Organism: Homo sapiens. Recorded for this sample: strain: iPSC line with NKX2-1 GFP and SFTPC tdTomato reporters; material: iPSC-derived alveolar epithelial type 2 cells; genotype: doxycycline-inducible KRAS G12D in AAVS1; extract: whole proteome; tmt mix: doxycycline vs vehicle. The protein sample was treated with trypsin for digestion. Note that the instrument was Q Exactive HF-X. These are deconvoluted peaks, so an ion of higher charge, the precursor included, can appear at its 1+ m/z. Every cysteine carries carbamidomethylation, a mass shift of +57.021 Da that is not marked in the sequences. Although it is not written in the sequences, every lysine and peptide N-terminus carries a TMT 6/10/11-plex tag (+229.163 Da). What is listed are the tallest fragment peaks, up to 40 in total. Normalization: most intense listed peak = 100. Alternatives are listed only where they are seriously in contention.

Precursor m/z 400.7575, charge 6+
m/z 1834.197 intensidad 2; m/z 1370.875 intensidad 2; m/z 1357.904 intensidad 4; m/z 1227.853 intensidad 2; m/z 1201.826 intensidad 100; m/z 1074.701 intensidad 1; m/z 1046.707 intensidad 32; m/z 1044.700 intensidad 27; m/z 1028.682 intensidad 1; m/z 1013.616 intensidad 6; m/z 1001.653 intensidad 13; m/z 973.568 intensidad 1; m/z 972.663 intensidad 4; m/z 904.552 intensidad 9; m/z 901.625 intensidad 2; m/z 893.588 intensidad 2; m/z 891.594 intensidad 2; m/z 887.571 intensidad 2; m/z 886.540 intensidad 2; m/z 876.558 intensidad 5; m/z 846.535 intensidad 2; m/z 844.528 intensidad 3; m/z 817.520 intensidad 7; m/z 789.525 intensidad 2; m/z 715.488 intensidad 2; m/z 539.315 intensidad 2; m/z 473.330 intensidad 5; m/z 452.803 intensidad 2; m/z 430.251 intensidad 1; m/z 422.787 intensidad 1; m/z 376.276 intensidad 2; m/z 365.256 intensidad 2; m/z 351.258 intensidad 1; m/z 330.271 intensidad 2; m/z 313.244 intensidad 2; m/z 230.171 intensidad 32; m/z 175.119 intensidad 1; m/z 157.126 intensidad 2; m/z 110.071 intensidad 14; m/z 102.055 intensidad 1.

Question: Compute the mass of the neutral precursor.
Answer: Subtract 1.00728 from the m/z and multiply the result by 6: 2398.501 Da.

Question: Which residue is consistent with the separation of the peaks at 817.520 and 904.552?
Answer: Spacing 87.032 -> serine (S), residue mass 87.032.

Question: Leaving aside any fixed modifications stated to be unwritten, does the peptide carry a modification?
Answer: None.

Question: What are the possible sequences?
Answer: KTESHKPGKNK
Probability: 99%

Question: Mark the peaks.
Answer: E immonium (102.055); H immonium (110.071); cleaved tag (230.171); y1 (376.276); y4(2+) (452.803); a3 (789.525); b3 (817.520); a4 (876.558); b4-18 (886.540); y4-17 (887.571); b4 (904.552); y5 (1001.653)

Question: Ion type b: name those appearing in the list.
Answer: b3 and b4.

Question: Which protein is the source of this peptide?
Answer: Histone H2A type 2-B (H2AC21, Q8IUE6), residues 120 to 130.

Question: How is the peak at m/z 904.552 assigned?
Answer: It is b4 at m/z 904.552: the first 4 residues (KTES), charge 1+.